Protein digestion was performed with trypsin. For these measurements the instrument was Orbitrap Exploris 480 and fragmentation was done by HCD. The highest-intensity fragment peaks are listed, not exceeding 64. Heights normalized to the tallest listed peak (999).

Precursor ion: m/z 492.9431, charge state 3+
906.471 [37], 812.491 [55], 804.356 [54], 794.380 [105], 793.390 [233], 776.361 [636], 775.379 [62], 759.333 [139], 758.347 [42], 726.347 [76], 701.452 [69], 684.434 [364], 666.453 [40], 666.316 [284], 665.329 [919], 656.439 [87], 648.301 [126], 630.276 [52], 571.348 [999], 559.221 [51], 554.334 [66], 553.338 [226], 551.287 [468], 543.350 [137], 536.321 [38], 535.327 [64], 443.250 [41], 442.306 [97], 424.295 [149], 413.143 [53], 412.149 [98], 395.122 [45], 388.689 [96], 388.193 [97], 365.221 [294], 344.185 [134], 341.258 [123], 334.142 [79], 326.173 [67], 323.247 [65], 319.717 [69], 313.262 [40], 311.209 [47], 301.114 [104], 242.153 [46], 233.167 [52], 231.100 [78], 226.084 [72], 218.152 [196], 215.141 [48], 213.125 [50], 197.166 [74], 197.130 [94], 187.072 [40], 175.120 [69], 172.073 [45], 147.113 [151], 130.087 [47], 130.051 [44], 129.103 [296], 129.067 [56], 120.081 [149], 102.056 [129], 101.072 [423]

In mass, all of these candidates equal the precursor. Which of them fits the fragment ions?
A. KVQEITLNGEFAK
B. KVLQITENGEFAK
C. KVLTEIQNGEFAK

The answer is C, KVLTEIQNGEFAK. How many b and y ions match? 6 for A, 8 for B and 12 for C.

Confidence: near certain, 99%
Annotation:
- y1, 147.113
- y2, 218.152
- y3, 365.221
- y5, 551.287
- y6, 665.329
- y7, 793.390
- y8, 906.471
- b3, 341.258
- b4, 442.306
- b5, 571.348
- b6, 684.434
- b7, 812.491
- y1-H2O, 129.103
- y1-NH3, 130.087
- y6-NH3, 648.301
- y7-H2O, 775.379
- y7-NH3, 776.361
- y7-H2O^2, 388.193
- y7-NH3^2, 388.689
- b3-H2O, 323.247
- b4-H2O, 424.295
- b5-H2O, 553.338
- a3, 313.262
- a5, 543.350
- a6, 656.439
- int(NG), 172.073
- int(GE), 187.072
- int(LT-H2O), 197.130
- int(LT), 215.141
- int(TE), 231.100
- int(IQ), 242.153
- int(NGE), 301.114
- int(LTE-H2O), 326.173
- int(GEF), 334.142
- int(LTE), 344.185
- int(VLTE), 443.250
- immonium Q, 101.072
- immonium E, 102.056
- immonium F, 120.081